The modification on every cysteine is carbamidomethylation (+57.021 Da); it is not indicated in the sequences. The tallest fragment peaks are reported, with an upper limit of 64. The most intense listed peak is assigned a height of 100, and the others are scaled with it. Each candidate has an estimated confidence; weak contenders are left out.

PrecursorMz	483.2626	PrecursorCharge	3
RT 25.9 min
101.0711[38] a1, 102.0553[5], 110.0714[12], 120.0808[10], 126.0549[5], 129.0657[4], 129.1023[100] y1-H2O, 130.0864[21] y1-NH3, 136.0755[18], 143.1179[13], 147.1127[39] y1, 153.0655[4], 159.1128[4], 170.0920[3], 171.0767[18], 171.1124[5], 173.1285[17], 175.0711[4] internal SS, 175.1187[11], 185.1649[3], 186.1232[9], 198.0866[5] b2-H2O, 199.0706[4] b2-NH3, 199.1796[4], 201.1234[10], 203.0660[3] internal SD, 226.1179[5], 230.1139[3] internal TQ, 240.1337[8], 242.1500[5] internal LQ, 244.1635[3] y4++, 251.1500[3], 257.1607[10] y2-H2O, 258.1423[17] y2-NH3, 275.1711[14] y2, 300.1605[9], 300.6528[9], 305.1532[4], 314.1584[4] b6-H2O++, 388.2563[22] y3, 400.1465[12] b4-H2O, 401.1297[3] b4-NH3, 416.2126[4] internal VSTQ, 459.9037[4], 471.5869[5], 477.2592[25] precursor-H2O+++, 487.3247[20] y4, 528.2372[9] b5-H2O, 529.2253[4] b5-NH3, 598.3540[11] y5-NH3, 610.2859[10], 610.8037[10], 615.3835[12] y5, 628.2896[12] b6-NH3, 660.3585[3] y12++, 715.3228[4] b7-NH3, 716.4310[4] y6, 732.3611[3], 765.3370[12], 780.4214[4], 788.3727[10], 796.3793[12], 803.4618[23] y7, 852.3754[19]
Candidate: QSSDKVSTQVLQK (confidence 99%)
Modifications: none
Elemental formula: C60H106N18O23
Mass error: -1.3 ppm
Bond coverage: 8 of 12
Observed mass: 1446.766 Da
Residues the ladder does not order: S2-V6

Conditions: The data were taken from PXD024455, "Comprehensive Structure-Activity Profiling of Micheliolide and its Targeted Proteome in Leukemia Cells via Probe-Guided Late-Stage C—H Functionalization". Material from Homo sapiens was analysed. Sample details: strain: M9-ENL1; material: cell lysate; extract: neutravidin pull-down with biotinylated micheliolide probe. Proteolysis: trypsin. Instrument: Q Exactive Plus; fragmentation: HCD.